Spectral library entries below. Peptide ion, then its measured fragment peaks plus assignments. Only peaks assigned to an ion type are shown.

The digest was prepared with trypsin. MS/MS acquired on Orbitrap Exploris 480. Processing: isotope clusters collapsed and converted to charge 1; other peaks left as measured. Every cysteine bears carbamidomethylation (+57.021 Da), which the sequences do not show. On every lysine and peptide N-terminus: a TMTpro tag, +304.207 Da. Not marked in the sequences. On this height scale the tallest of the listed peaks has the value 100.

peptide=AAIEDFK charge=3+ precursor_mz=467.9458
120.080[78] = imm F
299.698[2] = y2(2+)
305.213[10] = whole tag
348.255[4] = a1
376.251[32] = b1
419.292[4] = a2
447.288[100] = b2
451.319[70] = y1
532.377[8] = a3
560.371[36] = b3
598.387[17] = y2
689.412[4] = b4
695.404[3] = y3-H2O
713.412[6] = y3
804.440[13] = b5
Conf.: almost certain, 99%

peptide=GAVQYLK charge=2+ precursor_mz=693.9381
136.075[9] = imm Y
305.212[50] = whole tag
362.233[19] = b1
405.275[8] = a2
433.270[21] = b2
451.318[100] = y1
532.337[21] = b3
564.399[14] = y2
660.391[28] = b4
727.467[14] = y3
823.450[20] = b5
838.488[5] = y4-NH3
855.513[8] = y4
936.538[16] = b6
Conf.: highly likely, 90%

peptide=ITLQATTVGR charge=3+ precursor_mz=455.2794
157.097[3] = internal VG
158.092[6] = y1-NH3
175.118[17] = y1
185.091[8] = internal TT-H2O
203.102[2] = internal TT
215.113[6] = y2-NH3
232.140[10] = y2
242.149[4] = internal LQ
305.213[10] = whole tag
314.181[4] = y3-NH3
331.208[15] = y3
357.697[4] = y7-H2O(2+)
390.302[9] = a1
418.297[44] = b1
432.255[21] = y4
501.334[49] = b2-H2O
519.344[100] = b2
533.303[36] = y5
586.330[8] = y6-H2O
604.339[48] = y6
604.432[4] = a3
614.418[6] = b3-H2O
632.429[34] = b3
714.385[4] = y7-H2O
715.371[21] = y7-NH3
732.398[17] = y7
760.486[8] = b4
Conf.: almost certain, 99%

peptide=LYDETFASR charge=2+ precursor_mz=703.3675
112.086[7] = imm R-NH3
120.080[22] = imm F
136.075[13] = imm Y
158.092[9] = y1-NH3
175.119[40] = y1
245.124[15] = y2-NH3
262.150[4] = y2
305.214[10] = whole tag
316.162[7] = y3-NH3
333.187[7] = y3
346.123[3] = internal DET
390.302[11] = a1
418.298[23] = b1
581.303[20] = y5
581.360[8] = b2
692.334[8] = y6-H2O
696.387[14] = b3
710.344[67] = y6
825.430[16] = b4
926.478[16] = b5
988.435[22] = y8
1073.547[6] = b6
1405.721[100] = precursor
Conf.: almost certain, 99%

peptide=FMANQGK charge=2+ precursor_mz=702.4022
305.213[46] = whole tag
424.286[37] = a1
451.319[34] = y1
452.281[100] = b1
508.340[80] = y2
555.327[15] = a2
583.321[62] = b2
619.371[16] = y3-NH3
636.398[21] = y3
654.358[46] = b3
693.391[17] = precursor-H2O(2+)
693.886[38] = precursor-NH3(2+)
733.411[8] = y4-NH3
750.441[56] = y4
768.399[52] = b4
821.476[48] = y5
868.463[12] = a5
896.459[52] = b5
952.517[57] = y6
953.479[23] = b6
Conf.: almost certain, 99%